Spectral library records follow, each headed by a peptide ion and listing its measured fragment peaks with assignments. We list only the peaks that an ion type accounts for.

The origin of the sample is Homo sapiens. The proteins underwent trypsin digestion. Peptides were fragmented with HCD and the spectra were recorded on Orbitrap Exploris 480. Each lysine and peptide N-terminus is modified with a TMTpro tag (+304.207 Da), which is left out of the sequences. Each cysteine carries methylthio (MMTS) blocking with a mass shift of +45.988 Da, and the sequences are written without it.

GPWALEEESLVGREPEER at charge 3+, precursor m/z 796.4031
112.087  12 "imm. R-NH3"
159.092  13 "imm. W"
175.119  95 "y1"
256.145  18 "internal-PW-CO"
284.139  25 "internal-PW"
304.162  100 "y2"
305.215  20 "cleaved tag"
355.177  21 "internal-PWA"
362.236  29 "b1"
513.231  14 "y4-NH3"
530.257  64 "y4"
586.307  16 "y10^2"
645.369  35 "b3"
650.828  14 "y11^2"
659.297  18 "y5"
716.406  55 "b4"
829.490  16 "b5"
855.397  42 "y7-NH3"
871.931  13 "y15^2"
954.463  22 "y8-NH3"
958.531  13 "b6"
1013.499  19 "y17^2"
1154.581  18 "y10-NH3"
1283.626  13 "y11-NH3"
1412.671  13 "y12-NH3"
1541.717  16 "y13-NH3"
1654.797  11 "y14-NH3"
How sure: 0.99